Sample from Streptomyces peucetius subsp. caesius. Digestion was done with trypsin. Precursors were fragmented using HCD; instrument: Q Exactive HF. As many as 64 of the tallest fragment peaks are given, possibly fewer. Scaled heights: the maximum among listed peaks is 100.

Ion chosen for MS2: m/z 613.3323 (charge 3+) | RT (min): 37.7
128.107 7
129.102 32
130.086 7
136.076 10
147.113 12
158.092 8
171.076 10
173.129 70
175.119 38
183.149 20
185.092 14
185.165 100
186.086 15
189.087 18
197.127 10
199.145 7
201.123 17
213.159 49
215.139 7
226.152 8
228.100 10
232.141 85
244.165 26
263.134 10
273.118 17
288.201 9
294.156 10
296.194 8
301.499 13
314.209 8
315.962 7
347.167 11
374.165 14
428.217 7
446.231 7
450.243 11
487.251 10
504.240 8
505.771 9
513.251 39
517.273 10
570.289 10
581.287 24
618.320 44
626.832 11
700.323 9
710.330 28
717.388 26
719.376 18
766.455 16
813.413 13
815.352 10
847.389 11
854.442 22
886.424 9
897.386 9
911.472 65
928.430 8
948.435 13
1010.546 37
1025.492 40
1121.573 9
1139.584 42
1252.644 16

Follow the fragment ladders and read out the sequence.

For precursor m/z 613.3323 and charge 3+: neutral mass 1836.975 Da.

In the y series, reading runs from the C-terminus and begins at water plus a proton (19.018):
y1 175.119: +156.101 = R
y2 232.141: +57.022 = G
y3 347.167: +115.026 = D
y4 446.231: +99.064 = V
y5 517.273: +71.042 = A
y6 618.320: +101.047 = T
y7 717.388: +99.068 = V
y8 854.442: +137.054 = H
y9 911.472: +57.030 = G
y10 1010.546: +99.074 = V
y11 1139.584: +129.038 = E
Delta (MH+ - last y): 698.40 = residues not identified by this step

The b series goes from the N-terminus, and its starting value is a proton (1.007):
b2 213.159: +212.152 = maybe L/I + V; order not shown
b3 314.209: +101.050 = T

Between the cleavages of b 314.209 and y 1139.584, by the precursor mass: 385.20 = residues not identified by this step

Reading, N- to C-terminus: [212.152]T[385.20]EVGHVTAVDGR (unresolved stretches are given as masses).

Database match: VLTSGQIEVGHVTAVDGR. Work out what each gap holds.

- VL: calculated 212.152, observed 212.152
- SGQI: calculated 385.196, observed 385.20
Its calculated mass is 1836.969 Da, and the precursor gives 1836.975.

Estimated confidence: 99%
Annotated peaks: 175.119 y1, 232.141 y2, 347.167 y3, 446.231 y4, 517.273 y5, 618.320 y6, 717.388 y7, 854.442 y8, 911.472 y9, 1010.546 y10, 505.771 y10^2, 1139.584 y11, 570.289 y11^2, 1252.644 y12, 626.832 y12^2, 719.376 y14^2, 813.413 y16^2, 213.159 b2, 314.209 b3, 1121.573 b11, 158.092 y1-NH3, 428.217 y4-H2O, 296.194 b3-H2O, 185.165 a2, 171.076 internal-TS-H2O, 173.129 internal-VT-CO, 186.086 internal-GQ, 189.087 internal-TS, 197.127 internal-LT-H2O, 201.123 internal-VT, 215.139 internal-LT, 273.118 internal-SGQ, 294.156 internal-VGH, 374.165 internal-TSGQ